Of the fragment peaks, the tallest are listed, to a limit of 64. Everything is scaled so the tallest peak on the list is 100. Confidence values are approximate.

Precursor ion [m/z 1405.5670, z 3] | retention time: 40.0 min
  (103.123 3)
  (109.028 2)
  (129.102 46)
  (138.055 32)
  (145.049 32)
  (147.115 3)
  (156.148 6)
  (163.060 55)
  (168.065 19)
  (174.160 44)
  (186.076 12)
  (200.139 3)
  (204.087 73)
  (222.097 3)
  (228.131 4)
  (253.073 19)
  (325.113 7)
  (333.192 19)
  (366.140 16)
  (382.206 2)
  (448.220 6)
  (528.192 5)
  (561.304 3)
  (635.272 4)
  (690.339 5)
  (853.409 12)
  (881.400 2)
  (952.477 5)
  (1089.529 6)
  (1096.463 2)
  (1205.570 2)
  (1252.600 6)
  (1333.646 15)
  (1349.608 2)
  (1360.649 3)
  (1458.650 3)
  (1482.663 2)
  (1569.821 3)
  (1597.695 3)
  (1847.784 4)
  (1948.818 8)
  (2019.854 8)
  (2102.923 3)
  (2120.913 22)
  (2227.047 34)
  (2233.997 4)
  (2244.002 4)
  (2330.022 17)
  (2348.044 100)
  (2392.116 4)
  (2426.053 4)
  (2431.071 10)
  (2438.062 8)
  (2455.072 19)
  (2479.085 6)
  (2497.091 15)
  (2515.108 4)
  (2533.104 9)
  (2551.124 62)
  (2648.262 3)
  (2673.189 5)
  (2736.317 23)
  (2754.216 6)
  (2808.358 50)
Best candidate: N[Glycan:HexNAc2Hex9]LTATSYDDDYHVYEIDWK selected as M+2 (0.90)
Modifications: an N-glycan of composition HexNAc2Hex9 on N1
Theoretical neutral mass: 4211.6622 Da
Backbone bonds with an ion: 16 of 18
Residues the ladder does not order: S6-Y7
Peak annotations:
129.102  y1-H2O
138.055  oxonium HexNAc fragment
147.115  y1
168.065  oxonium HexNAc-2H2O
186.076  oxonium HexNAc-H2O
200.139  a2
204.087  oxonium HexNAc
228.131  b2
333.192  y2
366.140  oxonium HexHexNAc
382.206  b4-H2O
448.220  y3
528.192  oxonium Hex2HexNAc
561.304  y4
690.339  y5
853.409  y6
952.477  y7
1089.529  y8
1096.463  b10
1252.600  y9
1349.608  y10-H2O
1458.650  Y3^2
1482.663  y11
1597.695  y12
1847.784  y14
1948.818  y15
2019.854  y16
2102.923  y17-H2O
2120.913  y17
2233.997  y18
2348.044  Y0
2551.124  Y1
2754.216  Y2

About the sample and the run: Enzymatic digestion was performed using trypsin.